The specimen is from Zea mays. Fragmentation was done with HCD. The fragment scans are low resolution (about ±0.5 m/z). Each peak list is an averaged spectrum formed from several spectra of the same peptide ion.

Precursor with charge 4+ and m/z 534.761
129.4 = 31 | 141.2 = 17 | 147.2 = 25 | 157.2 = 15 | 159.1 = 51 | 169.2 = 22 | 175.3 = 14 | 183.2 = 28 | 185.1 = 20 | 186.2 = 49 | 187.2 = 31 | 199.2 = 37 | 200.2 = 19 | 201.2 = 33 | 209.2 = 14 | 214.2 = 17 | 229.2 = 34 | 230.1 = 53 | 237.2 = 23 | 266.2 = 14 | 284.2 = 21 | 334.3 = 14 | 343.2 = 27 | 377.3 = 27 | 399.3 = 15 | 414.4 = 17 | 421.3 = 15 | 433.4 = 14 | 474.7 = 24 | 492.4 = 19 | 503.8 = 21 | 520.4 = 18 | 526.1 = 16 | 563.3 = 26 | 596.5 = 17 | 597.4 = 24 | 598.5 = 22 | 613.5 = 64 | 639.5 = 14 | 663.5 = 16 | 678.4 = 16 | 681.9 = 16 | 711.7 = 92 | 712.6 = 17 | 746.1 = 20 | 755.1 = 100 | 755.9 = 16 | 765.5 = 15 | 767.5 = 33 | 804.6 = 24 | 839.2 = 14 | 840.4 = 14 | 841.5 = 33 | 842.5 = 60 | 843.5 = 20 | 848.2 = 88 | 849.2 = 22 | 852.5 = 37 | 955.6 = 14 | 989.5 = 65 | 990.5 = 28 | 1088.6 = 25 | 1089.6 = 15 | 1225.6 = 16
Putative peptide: LDNVSVSPVHVHSSDADTEK, 0.99
Chemical formula: C89H142N26O35
Explained intensity: 48%
Cleavages seen: 16 of 19
Assignments:
- y1, 147.2
- a2, 201.2
- b2, 229.2
- b3, 343.2
- y3, 377.3
- a4, 414.4
- y13^3, 474.7
- y4, 492.4
- y14^3, 503.8
- y5, 563.3
- y11^2, 613.5
- y6, 678.4
- y13^2, 711.7
- y14-H2O^2, 746.1
- y14^2, 755.1
- y7, 765.5
- y15^2, 804.6
- y16^2, 848.2
- y8, 852.5
- y9, 989.5
- y9+i, 990.5
- y10, 1088.6
- y10+i, 1089.6
- y11, 1225.6